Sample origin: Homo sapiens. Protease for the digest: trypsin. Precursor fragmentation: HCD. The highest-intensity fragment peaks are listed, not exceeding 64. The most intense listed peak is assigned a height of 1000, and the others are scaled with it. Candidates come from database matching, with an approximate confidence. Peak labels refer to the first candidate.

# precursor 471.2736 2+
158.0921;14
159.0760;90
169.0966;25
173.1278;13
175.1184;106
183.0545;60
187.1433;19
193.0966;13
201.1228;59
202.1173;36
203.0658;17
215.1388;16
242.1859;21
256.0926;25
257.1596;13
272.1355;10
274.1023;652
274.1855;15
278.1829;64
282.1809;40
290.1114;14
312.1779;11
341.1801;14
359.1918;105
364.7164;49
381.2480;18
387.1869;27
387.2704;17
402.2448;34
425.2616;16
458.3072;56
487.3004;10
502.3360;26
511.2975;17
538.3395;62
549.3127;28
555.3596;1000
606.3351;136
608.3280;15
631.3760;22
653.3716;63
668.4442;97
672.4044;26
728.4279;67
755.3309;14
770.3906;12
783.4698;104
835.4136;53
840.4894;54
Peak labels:
| m/z | ion |
|---|---|
| 175.1184 | y1 +R |
| 274.1855 | y2 +V |
| 387.2704 | y3 +L |
| 458.3072 | y4 +A |
| 555.3596 | y5 +P |
| 278.1829 | y5²⁺ |
| 668.4442 | y6 +I |
| 783.4698 | y7 +N[Deamidated] |
| 840.4894 | y8 +G |
| 159.0760 | b2 +TG |
| 274.1023 | b3 +N[Deamidated] |
| 387.1869 | b4 +I |
| 158.0921 | y1-NH3 |
| 257.1596 | y2-NH3 |
| 256.0926 | b3-H2O |
| 359.1918 | a4 |
| 169.0966 | int(PA) |
| 282.1809 | int(IPA) |
| 381.2480 | int(PALV) |
Likeliest peptide: TGN[Deamidated]IPALVR
Confidence: 99%
Explained intensity: 73%; Bonds covered: 8 of 8; Precursor neutral mass: 940.533 Da; Order not shown by the fragments: none